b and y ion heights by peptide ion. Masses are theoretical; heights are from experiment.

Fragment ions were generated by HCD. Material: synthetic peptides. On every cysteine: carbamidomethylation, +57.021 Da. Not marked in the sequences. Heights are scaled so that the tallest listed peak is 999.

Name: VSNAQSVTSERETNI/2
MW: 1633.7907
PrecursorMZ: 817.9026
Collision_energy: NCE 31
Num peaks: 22
132.102 9 y1
187.108 130 b2
246.145 65 y2
301.151 241 b3
347.193 14 y3
372.188 307 b4
500.246 77 b5
587.278 47 b6
632.336 168 y5
752.355 15 b14++
761.379 109 y6
848.411 349 y7
949.458 937 y8
1048.527 441 y9
1135.559 999 y10
1159.570 22 b11
1263.618 424 y11
1288.613 35 b12
1334.655 201 y12
1389.661 44 b13
1448.698 59 y13
1535.730 36 y14

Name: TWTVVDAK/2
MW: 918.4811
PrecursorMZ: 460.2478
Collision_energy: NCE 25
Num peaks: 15
147.113 14 y1
218.150 142 y2
266.160 2 y5++
288.134 374 b2
316.684 1 y6++
333.177 39 y3
389.182 31 b3
409.724 35 y7++
432.245 78 y4
488.250 6 b4
531.314 114 y5
587.319 3 b5
632.361 999 y6
702.346 8 b6
818.441 32 y7

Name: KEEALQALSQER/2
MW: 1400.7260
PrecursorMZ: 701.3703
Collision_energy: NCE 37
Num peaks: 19
175.119 506 y1
258.145 208 b2
304.162 87 y2
387.187 142 b3
432.220 110 y3
458.225 137 b4
519.252 427 y4
571.309 96 b5
632.336 394 y5
699.367 57 b6
703.373 867 y6
770.404 45 b7
831.432 999 y7
883.488 20 b8
944.516 710 y8
970.520 9 b9
1015.553 644 y9
1144.596 762 y10
1273.638 612 y11

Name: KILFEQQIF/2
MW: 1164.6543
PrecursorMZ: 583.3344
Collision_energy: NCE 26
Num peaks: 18
166.086 564 y1
242.186 50 b2
279.170 246 y2
316.194 6 b5++
355.270 213 b3
380.224 99 b6++
407.229 41 y3
444.253 545 b7++
500.795 172 b8++
502.339 138 b4
535.287 47 y4
631.381 129 b5
664.330 20 y5
759.440 175 b6
811.398 41 y6
887.499 999 b7
924.483 16 y7
1000.583 416 b8

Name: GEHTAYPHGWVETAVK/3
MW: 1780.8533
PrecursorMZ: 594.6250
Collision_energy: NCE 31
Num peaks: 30
147.113 791 y1
187.071 189 b2
246.181 226 y2
317.218 84 y3
324.130 422 b3
378.669 80 b7++
418.266 191 y4
425.178 181 b4
447.199 400 b8++
475.709 385 b9++
496.215 232 b5
513.772 354 y9++
547.309 183 y5
562.298 580 y10++
568.749 205 b10++
618.283 265 b11++
643.830 239 y11++
646.377 226 y6
659.278 463 b6
679.349 307 y12++
682.805 280 b12++
729.872 598 y13++
733.328 312 b13++
756.331 124 b7
768.847 255 b14++
798.402 209 y14++
832.456 276 y7
889.478 999 y8
1026.537 156 y9
1123.589 160 y10

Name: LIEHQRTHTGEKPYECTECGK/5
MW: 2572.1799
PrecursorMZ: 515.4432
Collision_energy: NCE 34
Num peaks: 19
147.113 240 y1
204.134 364 y2
227.175 155 b2
364.165 999 y3
377.647 119 y6++
493.208 375 y4
508.275 129 b8++
572.226 267 y9++
594.255 598 y5
607.308 130 b15+++
651.625 95 y16+++
651.831 226 b11++
694.311 367 y17+++
729.305 116 y12++
739.997 265 y18+++
754.286 478 y6
779.829 210 y13++
883.328 187 y7
1143.445 170 y9

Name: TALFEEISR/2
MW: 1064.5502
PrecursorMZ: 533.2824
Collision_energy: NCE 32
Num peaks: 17
173.092 650 b2
175.119 46 y1
262.151 65 y2
286.176 198 b3
317.164 1 y5++
375.235 103 y3
390.698 41 y6++
433.245 12 b4
447.240 23 y7++
482.759 1 y8++
504.278 250 y4
562.287 5 b5
633.320 688 y5
691.330 2 b6
780.389 999 y6
893.473 558 y7
964.510 48 y8

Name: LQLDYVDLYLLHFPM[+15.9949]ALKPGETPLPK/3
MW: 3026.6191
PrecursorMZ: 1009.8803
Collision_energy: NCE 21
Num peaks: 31
242.150 693 b2
244.166 180 y2
355.234 159 b3
470.261 126 b4
483.785 44 y9++
555.350 56 y5
633.324 107 b5
697.889 92 y13++
732.393 122 b6
771.423 165 y14++
838.467 311 y8
839.953 248 y15++
847.420 136 b7
896.495 160 y16++
953.037 174 y17++
960.504 95 b8
974.997 49 b16++
1031.540 65 b17++
1034.569 242 y18++
1091.111 166 y19++
1095.587 72 b18++
1123.567 52 b9
1148.624 267 y20++
1198.158 240 y21++
1236.651 100 b10
1279.690 142 y22++
1337.203 260 y23++
1349.735 50 b11
1392.738 140 b24++
1393.745 710 y24++
1394.771 999 y13

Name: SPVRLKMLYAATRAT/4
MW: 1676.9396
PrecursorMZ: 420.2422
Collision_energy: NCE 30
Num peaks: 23
120.066 157 y1
185.092 64 b2
191.103 19 y2
260.148 27 y5++
295.666 14 y6++
347.204 176 y3
363.548 22 b9+++
406.744 73 b7++
440.262 64 b4
448.251 954 y4
463.286 198 b8++
496.622 15 b13+++
498.626 23 y13+++
519.289 999 y5
530.976 29 y14+++
544.818 108 b9++
553.346 56 b5
580.336 60 b10++
590.326 392 y6
681.441 85 b6
753.389 51 y7
812.481 45 b7
925.565 23 b8

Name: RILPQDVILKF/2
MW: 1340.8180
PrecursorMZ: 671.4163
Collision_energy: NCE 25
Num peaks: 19
166.086 23 y1
294.181 357 y2
362.211 34 b6++
383.277 77 b3
407.265 148 y3
411.745 166 b7++
468.287 181 b8++
520.349 43 y4
524.829 56 b9++
588.877 51 b10++
608.388 17 b5
619.418 95 y5
723.415 225 b6
734.445 9 y6
822.483 288 b7
935.567 671 b8
959.556 40 y8
1048.651 999 b9
1176.746 13 b10

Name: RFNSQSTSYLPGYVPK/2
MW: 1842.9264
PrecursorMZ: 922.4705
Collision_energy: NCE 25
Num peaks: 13
147.113 26 y1
244.166 999 y2
343.234 91 y3
592.788 29 b10++
660.372 250 y6
669.826 49 b12++
751.357 203 b13++
800.891 139 b14++
1184.569 560 b10
1338.644 35 b12
1339.689 34 y12
1501.707 91 b13
1600.775 514 b14

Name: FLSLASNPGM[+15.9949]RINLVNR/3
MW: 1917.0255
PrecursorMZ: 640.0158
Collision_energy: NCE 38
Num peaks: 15
175.119 999 y1
261.160 995 b2
289.162 225 y2
348.192 358 b3
388.230 90 y3
442.775 107 y7++
501.314 71 y4
593.330 252 y10++
615.357 279 y5
650.351 92 y11++
693.867 240 y12++
728.441 195 y6
729.386 381 y13++
829.444 586 y15++
830.441 233 b8

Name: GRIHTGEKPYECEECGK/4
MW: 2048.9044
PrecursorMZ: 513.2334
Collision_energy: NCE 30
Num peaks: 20
147.113 526 y1
204.134 429 y2
232.640 517 b4++
283.164 429 b5++
311.675 152 b6++
364.165 409 y3
376.196 314 b7++
391.644 161 y6++
423.551 156 b11+++
440.243 179 b8++
464.273 821 b4
493.208 618 y4
519.909 240 b13+++
622.250 430 y5
634.823 327 b11++
743.303 684 y12++
782.281 999 y6
793.827 533 y13++
911.323 397 y7
1171.439 435 y9

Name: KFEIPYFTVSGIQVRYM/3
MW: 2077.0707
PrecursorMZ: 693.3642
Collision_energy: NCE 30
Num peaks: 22
150.058 465 y1
313.122 170 y2
405.213 84 b3
405.221 84 y6++
469.223 203 y3
513.768 141 b8++
518.297 418 b4
568.291 471 y4
615.350 101 b5
696.350 828 y5
778.413 336 b6
780.898 76 y13++
809.434 249 y6
866.455 678 y7
883.485 103 b15++
925.482 335 b7
953.487 999 y8
1026.530 220 b8
1052.556 191 y9
1125.598 103 b9
1153.603 96 y10
1269.651 78 b11